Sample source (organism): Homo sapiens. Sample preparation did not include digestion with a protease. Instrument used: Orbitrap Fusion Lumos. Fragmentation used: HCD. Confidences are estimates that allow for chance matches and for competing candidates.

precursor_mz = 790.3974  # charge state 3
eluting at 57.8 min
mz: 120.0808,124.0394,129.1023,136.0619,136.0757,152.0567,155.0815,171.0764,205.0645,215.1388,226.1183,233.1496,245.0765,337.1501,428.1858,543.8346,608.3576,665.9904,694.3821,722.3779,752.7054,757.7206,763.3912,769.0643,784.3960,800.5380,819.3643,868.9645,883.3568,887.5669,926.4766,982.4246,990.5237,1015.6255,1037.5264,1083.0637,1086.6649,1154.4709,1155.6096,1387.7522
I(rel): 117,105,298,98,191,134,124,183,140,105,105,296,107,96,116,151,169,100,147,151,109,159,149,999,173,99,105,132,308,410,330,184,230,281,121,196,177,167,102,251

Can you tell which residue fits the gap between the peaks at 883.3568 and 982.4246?
The gap is 99.0678, which matches valine (V), residue mass 99.0684.

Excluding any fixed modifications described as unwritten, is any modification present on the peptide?
Yes (oxidation on M2).

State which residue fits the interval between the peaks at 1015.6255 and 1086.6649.
Taking the difference yields 71.0394, in agreement with alanine (A), residue mass 71.0371.

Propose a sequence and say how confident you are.
GM(+15.99)GQKDSYVGDEAQSKRGILTL, probability 0.99

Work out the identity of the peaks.
233.1496 → y2
800.5380 → y7
887.5669 → y8
1015.6255 → y9
1086.6649 → y10
543.8346 → y10 2+
608.3576 → y11 2+
1387.7522 → y13
694.3821 → y13 2+
868.9645 → y16 2+
926.4766 → y17 2+
990.5237 → y18 2+
1083.0637 → y20 2+
722.3779 → y20 3+
205.0645 → b2
883.3568 → b8
982.4246 → b9
1154.4709 → b11
215.1388 → y2-H2O
819.3643 → b8-CH4SO
769.0643 → parent-CH4SO 3+
784.3960 → parent-H2O 3+
245.0765 → int(DE)
136.0757 → Imm-Y